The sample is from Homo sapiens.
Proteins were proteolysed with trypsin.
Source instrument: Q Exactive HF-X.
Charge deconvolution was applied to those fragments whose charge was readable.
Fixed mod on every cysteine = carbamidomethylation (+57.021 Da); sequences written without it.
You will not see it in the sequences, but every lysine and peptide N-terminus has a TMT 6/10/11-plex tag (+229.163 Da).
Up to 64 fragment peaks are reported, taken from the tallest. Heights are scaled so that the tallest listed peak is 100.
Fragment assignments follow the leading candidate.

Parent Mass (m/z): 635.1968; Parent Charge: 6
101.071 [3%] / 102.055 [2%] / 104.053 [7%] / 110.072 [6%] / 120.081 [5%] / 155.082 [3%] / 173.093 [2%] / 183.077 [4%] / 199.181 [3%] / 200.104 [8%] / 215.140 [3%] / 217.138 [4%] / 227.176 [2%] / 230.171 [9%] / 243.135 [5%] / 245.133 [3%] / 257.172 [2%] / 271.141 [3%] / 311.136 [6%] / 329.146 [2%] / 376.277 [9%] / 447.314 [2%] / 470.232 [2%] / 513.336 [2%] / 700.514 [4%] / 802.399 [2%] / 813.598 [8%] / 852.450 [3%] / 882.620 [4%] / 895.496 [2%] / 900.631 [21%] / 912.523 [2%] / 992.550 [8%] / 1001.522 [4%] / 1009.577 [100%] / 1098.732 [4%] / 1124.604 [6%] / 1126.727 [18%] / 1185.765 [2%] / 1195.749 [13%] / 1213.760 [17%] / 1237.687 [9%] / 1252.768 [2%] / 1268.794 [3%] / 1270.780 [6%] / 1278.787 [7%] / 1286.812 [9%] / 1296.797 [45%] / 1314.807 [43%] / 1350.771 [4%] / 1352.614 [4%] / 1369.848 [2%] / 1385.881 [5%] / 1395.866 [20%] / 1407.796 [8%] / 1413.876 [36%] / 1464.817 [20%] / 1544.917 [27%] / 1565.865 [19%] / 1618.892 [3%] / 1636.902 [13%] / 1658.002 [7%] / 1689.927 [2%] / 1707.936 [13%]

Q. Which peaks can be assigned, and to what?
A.
mz,ion
101.071,imm(Q)
102.055,imm(E)
104.053,imm(M)
110.072,imm(H)
155.082,int(AT-H2O)
173.093,int(AT)
199.181,int(LI-CO)
200.104,int(AQ)
215.140,int(LE-CO)
217.138,int(ML-CO)
227.176,int(LI)
230.171,tag ion
243.135,int(LE)
245.133,int(ML)
271.141,int(AQA)
311.136,int(EAQ-H2O)
329.146,int(EAQ)
376.277,y1
700.514,b2
813.598,b3
882.620,b4-H2O
895.496,y5-NH3
900.631,b4
912.523,y5
992.550,y6-NH3
1009.577,y6
1098.732,a6
1124.604,y7
1126.727,b6
1185.765,a7
1195.749,b7-H2O
1213.760,b7
1237.687,y8
1286.812,a8
1296.797,b8-H2O
1314.807,b8
1350.771,y9
1385.881,a9
1395.866,b9-H2O
1407.796,y10
1413.876,b9
1464.817,y11
1544.917,b10
1565.865,y12
1618.892,y13-H2O
1636.902,y13
1658.002,b11
1689.927,y14-H2O
1707.936,y14

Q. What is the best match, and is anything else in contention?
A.
  KLISPESTVMLLEAQAATGGIIDPHRNEK	99%

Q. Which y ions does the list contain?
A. y1, y5, y6, y7, y8, y9, y10, y11, y12, y13 and y14.

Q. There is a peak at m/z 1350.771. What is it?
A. Peak m/z 1350.771 -> y9: the last 9 residues (IIDPHRNEK), charge 1+.

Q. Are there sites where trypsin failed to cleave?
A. Missed cleavages: 2; C-terminal to K1 and R26.

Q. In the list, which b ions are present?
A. b2, b3, b4, b6, b7, b8, b9, b10 and b11.